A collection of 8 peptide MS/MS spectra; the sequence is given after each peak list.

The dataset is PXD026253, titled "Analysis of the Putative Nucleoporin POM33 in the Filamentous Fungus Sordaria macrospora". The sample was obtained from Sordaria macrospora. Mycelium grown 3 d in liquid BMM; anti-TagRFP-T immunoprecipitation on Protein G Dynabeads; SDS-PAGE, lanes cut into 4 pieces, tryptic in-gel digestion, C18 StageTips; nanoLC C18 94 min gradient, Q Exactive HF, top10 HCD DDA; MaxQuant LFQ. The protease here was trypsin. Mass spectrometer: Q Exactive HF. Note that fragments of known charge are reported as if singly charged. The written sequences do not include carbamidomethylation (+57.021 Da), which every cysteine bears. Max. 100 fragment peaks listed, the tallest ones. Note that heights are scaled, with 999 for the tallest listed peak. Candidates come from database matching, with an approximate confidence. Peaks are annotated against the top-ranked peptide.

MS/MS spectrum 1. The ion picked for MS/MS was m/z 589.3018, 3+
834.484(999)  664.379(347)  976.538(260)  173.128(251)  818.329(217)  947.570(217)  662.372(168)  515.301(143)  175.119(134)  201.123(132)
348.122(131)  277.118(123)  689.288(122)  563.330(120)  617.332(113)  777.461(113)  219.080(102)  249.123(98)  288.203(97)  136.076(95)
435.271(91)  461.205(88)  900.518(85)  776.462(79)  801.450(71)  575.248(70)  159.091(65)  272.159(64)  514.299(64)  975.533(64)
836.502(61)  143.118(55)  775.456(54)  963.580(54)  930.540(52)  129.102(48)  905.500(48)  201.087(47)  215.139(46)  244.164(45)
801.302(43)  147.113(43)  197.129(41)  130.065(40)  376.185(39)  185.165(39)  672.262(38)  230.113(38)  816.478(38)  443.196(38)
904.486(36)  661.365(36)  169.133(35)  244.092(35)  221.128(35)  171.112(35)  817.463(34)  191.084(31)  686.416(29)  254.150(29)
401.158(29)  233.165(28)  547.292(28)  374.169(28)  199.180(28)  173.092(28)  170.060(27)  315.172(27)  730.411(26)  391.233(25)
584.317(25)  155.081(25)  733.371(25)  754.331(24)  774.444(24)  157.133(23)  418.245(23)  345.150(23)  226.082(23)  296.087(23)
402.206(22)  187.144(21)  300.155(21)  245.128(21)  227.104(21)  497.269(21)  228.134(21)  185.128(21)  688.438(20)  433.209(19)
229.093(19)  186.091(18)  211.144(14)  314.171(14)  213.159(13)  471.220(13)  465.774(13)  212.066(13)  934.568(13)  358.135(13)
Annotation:
175.119: y1
288.203: y2
435.271: y3
563.330: y4
664.379: y5
777.461: y6
834.484: y7
947.570: y8
219.080: b2
348.122: b3
461.205: b4
575.248: b5
689.288: b6
818.329: b7
418.245: y3-NH3
816.478: y7-H2O
817.463: y7-NH3
930.540: y8-NH3
465.774: y8-NH3^2
155.081: b2-CH4SO
443.196: b4-H2O
672.262: b6-NH3
754.331: b7-CH4SO
801.302: b7-NH3
191.084: a2
433.209: a4
143.118: internal-IG-CO
171.112: internal-IG
173.092: internal-AE-CO
187.144: internal-LT-CO
197.129: internal-LT-H2O
201.087: internal-AE
215.139: internal-LT
226.082: internal-NE-H2O
228.134: internal-IN
229.093: internal-NN
230.113: internal-TQ
244.092: internal-NE
254.150: internal-GLT-H2O
272.159: internal-GLT
300.155: internal-EIG
314.171: internal-AEI
358.135: internal-NNE
471.220: internal-EINN
Possible identities:
1) M(+15.99)AEINNEIGLTQFLR as its M+1 isotope [99%]

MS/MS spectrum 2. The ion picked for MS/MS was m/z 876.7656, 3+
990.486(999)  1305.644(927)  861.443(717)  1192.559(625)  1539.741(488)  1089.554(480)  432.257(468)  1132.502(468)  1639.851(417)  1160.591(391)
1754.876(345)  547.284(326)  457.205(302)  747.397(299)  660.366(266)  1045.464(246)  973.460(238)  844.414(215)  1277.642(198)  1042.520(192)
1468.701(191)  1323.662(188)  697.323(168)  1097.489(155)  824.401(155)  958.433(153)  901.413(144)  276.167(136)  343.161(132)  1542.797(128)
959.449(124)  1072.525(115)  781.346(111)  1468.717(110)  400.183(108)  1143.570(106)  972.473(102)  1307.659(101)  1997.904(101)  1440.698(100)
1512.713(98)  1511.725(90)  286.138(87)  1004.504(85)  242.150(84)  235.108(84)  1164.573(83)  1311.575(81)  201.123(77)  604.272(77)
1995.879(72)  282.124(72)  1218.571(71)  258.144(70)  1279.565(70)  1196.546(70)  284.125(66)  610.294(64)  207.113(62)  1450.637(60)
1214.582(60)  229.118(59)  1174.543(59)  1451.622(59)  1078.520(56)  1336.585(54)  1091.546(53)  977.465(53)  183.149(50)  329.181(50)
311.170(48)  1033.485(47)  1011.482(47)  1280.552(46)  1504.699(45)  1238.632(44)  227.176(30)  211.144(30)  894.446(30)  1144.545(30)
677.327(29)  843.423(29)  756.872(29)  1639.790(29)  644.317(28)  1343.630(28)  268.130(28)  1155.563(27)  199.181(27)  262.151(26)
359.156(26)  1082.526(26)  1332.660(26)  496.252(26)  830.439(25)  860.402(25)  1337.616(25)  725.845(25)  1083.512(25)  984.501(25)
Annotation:
276.167: y2
432.257: y4
547.284: y5
660.366: y6
747.397: y7
861.443: y8
990.486: y9
1089.554: y10
1160.591: y11
1323.662: y12
359.156: b4
781.346: b8
977.465: b10
1078.520: b11
1192.559: b13
1305.644: b14
1468.701: b15
1539.741: b16
844.414: y8-NH3
972.473: y9-H2O
973.460: y9-NH3
1072.525: y10-NH3
1143.570: y11-NH3
984.501: y19-NH3^2
1155.563: y23-NH3^2
284.125: b3-H2O
1174.543: b13-H2O
644.317: b14-H2O^2
1277.642: a14
201.123: internal-VT
207.113: internal-YA-CO
229.118: internal-VE
235.108: internal-YA
258.144: internal-VTG
268.130: internal-VGE-H2O
286.138: internal-VGE
329.181: internal-TGGI
343.161: internal-VEN
Possible identities:
1) N(+0.98)SVGVGEHPVTGGIYAVENSIDGVTR [95%]

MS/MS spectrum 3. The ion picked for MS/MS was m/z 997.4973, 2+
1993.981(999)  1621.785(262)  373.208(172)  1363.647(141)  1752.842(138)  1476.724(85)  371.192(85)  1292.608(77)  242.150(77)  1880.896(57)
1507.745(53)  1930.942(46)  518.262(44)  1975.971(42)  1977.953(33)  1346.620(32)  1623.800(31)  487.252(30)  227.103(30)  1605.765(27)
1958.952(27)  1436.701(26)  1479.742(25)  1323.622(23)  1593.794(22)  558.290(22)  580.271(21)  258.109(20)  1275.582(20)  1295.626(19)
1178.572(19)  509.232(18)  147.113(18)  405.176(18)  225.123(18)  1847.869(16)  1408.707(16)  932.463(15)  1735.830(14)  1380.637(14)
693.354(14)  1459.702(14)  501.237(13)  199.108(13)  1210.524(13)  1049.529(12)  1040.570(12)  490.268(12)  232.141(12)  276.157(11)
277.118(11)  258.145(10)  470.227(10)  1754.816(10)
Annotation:
147.113: y1
276.157: y2
373.208: y3
487.252: y4
558.290: y5
1049.529: y9
1178.572: y10
1292.608: y11
1363.647: y12
1476.724: y13
1623.800: y14
1752.842: y15
1880.896: y16
242.150: b2
371.192: b3
518.262: b4
1210.524: b10
1323.622: b11
1436.701: b12
1507.745: b13
1621.785: b14
1847.869: b16
258.145: y2-H2O
470.227: y4-NH3
1275.582: y11-NH3
1346.620: y12-NH3
1459.702: y13-NH3
1735.830: y15-NH3
225.123: b2-NH3
501.237: b4-NH3
490.268: a4
1295.626: a11
1408.707: a12
1479.742: a13
1593.794: a14
1993.981: prec
199.108: internal-PE-CO
227.103: internal-PE
258.109: internal-QE
277.118: internal-EF
405.176: internal-QEF
Possible identities:
1) IQEFLANEENILANPEK and a sodium ion in place of a proton (+21.982 Da), position not fixed by the fragments [90%]

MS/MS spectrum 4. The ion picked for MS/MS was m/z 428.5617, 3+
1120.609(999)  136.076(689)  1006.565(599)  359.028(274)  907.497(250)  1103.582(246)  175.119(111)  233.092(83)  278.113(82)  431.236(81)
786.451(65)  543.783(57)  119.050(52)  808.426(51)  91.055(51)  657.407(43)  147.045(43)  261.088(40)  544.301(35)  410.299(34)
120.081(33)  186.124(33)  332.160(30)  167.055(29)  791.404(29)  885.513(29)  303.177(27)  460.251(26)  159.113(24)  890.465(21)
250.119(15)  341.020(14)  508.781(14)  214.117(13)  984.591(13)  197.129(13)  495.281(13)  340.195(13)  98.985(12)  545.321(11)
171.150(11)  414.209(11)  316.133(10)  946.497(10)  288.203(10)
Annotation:
175.119: y1
303.177: y2
431.236: y3
657.407: y5
808.426: y6
907.497: y7
1006.565: y8
1120.609: y9
278.113: b2
414.209: y3-NH3
791.404: y6-NH3
890.465: y7-NH3
1103.582: y9-NH3
261.088: b2-NH3
250.119: a2
186.124: internal-NV-CO
214.117: internal-NV
136.076: immonium Y
Possible identities:
1) YNVVEILQQR with a sodium ion in place of a proton (+21.982 Da); the site is not settled [90%]

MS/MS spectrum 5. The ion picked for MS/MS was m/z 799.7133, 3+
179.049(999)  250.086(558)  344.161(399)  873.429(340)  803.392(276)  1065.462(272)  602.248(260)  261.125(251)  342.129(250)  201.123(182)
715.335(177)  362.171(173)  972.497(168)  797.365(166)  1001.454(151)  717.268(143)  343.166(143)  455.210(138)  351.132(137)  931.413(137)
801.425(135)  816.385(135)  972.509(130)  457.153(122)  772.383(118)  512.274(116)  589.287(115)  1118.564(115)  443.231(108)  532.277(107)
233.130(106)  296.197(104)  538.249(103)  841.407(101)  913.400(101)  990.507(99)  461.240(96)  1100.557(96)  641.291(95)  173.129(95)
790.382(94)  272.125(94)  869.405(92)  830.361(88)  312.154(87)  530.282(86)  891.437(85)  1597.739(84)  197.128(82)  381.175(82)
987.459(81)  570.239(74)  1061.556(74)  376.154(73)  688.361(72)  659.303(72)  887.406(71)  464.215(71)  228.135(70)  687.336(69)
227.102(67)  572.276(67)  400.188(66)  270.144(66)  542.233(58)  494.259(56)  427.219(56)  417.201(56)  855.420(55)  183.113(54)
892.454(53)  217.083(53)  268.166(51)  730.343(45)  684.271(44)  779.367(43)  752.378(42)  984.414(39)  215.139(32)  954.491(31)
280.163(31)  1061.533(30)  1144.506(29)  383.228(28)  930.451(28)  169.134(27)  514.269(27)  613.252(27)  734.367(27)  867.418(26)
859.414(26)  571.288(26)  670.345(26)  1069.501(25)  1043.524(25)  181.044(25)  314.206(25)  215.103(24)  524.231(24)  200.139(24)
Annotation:
179.049: y1
250.086: y2
351.132: y3
464.215: y4
1065.462: y9
201.123: b2
314.206: b3
530.282: b5
891.437: b8
990.507: b9
1061.556: b10
1118.564: b11
1001.454: y9-CH4SO
183.113: b2-H2O
296.197: b3-H2O
383.228: b4-H2O
512.274: b5-H2O
772.383: b7-H2O
873.429: b8-H2O
972.509: b9-H2O
1043.524: b10-H2O
1100.557: b11-H2O
173.129: a2
228.135: internal-VAG
272.125: internal-GVD
312.154: internal-VDP
342.129: internal-DPE
344.161: internal-PYT-H2O
362.171: internal-PYT
376.154: internal-DLM(+15.99)
427.219: internal-LSEP
455.210: internal-PEDL
457.153: internal-DPED
461.240: internal-PYTV
532.277: internal-PYTVA
602.248: internal-PEDLM(+15.99)
715.335: internal-PEDLM(+15.99)L
Possible identities:
1) LSLSEPYTVAGVDPEDLM(+15.99)LTAC [98%]

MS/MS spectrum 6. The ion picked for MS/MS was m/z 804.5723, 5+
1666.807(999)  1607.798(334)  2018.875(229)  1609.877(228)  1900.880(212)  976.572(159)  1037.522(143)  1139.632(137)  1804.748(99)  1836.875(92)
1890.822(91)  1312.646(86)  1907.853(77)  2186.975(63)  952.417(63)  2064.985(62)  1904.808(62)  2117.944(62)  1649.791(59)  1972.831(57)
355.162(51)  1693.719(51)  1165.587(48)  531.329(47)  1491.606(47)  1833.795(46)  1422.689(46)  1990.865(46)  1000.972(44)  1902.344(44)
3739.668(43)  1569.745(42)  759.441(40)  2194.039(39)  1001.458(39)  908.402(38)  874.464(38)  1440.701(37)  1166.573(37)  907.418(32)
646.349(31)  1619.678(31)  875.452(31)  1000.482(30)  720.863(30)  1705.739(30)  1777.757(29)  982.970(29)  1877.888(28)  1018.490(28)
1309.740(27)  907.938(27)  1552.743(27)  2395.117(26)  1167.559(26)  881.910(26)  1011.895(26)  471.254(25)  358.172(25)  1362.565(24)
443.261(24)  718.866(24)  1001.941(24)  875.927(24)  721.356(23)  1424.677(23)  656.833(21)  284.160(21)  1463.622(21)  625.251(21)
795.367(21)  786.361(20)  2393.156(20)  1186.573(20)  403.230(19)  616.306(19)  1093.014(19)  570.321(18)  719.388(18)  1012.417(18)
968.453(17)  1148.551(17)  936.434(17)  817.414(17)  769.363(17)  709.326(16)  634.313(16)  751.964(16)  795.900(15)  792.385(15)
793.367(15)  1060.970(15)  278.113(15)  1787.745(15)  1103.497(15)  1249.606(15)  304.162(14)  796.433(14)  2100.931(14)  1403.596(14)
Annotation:
304.162: y2
403.230: y3
531.329: y4
646.349: y5
759.441: y6
874.464: y7
1037.522: y8
1165.587: y9
1312.646: y10
656.833: y10^2
1440.701: y11
720.863: y11^2
1569.745: y12
1666.807: y13
907.418: y14^2
1900.880: y15
1000.482: y16^2
1093.014: y18^2
1902.344: y34^2
1012.417: b11
1463.622: b15
1705.739: b17
1833.795: b18
1890.822: b19
2018.875: b20
2117.944: b21
1148.551: y9-NH3
1422.689: y11-H2O
1552.743: y12-NH3
1649.791: y13-NH3
1836.875: y15-CH4SO
3739.668: y34-CH4SO
284.160: b3-H2O
908.402: b18-H2O^2
2100.931: b21-NH3
2186.975: b22-H2O
355.162: internal-PEQ
Possible identities:
1) LTSEGEGGSGHDAHQLEQGQVSM(+15.99)PEQFQYDIDKVER as its M+1 isotope [99%]

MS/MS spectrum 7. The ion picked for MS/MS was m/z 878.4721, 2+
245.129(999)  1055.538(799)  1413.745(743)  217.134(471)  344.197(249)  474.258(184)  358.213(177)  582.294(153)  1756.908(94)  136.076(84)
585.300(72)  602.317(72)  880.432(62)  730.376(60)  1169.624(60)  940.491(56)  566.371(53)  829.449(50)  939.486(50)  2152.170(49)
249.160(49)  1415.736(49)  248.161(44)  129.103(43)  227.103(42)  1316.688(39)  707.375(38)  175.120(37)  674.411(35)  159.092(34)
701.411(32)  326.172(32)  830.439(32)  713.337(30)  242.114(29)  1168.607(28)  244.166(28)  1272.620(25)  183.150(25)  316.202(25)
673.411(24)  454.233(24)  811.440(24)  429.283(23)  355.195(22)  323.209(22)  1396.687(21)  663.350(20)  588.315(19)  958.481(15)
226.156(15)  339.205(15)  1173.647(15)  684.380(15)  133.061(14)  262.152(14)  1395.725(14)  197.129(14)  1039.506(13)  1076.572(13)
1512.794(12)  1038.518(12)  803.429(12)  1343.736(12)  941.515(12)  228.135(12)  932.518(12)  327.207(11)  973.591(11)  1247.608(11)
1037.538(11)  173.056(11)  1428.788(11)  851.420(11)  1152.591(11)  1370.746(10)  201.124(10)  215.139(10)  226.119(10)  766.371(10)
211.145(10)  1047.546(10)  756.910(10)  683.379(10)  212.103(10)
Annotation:
248.161: y2
474.258: y4
602.317: y5
730.376: y6
829.449: y7
958.481: y8
1055.538: y9
1168.607: y10
245.129: b2
344.197: b3
588.315: b5
701.411: b6
129.103: y1-H2O
713.337: y6-NH3
811.440: y7-H2O
1037.538: y9-H2O
1038.518: y9-NH3
1395.725: y12-NH3
217.134: a2
316.202: a3
673.411: a6
183.150: internal-LP-CO
197.129: internal-VP
211.145: internal-LP
226.119: internal-QP
227.103: internal-PE
228.135: internal-VQ
326.172: internal-PEV
358.213: internal-PFL
454.233: internal-PEVQ
683.379: internal-PFLPEV
Possible identities:
1) PFVPFLPEVQQPETK [99%]

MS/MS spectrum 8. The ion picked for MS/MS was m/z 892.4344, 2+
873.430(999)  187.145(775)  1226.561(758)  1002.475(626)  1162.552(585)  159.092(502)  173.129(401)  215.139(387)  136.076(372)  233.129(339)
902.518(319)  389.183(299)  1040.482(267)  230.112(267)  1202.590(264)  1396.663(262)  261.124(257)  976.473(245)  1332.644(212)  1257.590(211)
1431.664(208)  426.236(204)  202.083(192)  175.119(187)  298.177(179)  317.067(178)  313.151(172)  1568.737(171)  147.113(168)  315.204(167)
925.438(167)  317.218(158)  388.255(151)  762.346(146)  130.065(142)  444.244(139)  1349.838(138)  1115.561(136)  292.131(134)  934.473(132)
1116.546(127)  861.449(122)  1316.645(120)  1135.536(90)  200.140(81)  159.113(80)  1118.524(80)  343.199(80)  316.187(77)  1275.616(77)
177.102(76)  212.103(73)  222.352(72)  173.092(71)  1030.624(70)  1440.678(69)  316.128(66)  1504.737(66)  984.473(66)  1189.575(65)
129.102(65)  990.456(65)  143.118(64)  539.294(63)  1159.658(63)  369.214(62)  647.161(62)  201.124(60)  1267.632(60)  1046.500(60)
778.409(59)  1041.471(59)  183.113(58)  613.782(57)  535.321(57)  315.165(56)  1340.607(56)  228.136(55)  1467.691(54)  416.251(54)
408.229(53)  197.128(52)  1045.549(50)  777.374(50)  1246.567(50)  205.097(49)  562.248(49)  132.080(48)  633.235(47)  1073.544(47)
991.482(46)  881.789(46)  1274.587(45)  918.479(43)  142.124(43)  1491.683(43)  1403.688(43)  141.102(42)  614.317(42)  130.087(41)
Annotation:
147.113: y1
317.218: y3
388.255: y4
535.321: y5
778.409: y7
925.438: y8
1040.482: y9
1226.561: y10
613.782: y10^2
1396.663: y12
1467.691: y13
1568.737: y14
215.139: b2
316.187: b3
444.244: b5
129.102: y1-H2O
130.087: y1-NH3
861.449: y8-CH4SO
976.473: y9-CH4SO
1162.552: y10-CH4SO
1403.688: y13-CH4SO
1504.737: y14-CH4SO
197.128: b2-H2O
298.177: b3-H2O
369.214: b4-H2O
426.236: b5-H2O
187.145: a2
416.251: a5
212.103: internal-TAG-H2O
230.112: internal-TAG
343.199: internal-ITAG
159.092: immonium W
Possible identities:
1) TITAGIWDM(+15.99)ENFAGIK as its M+1 isotope [99%]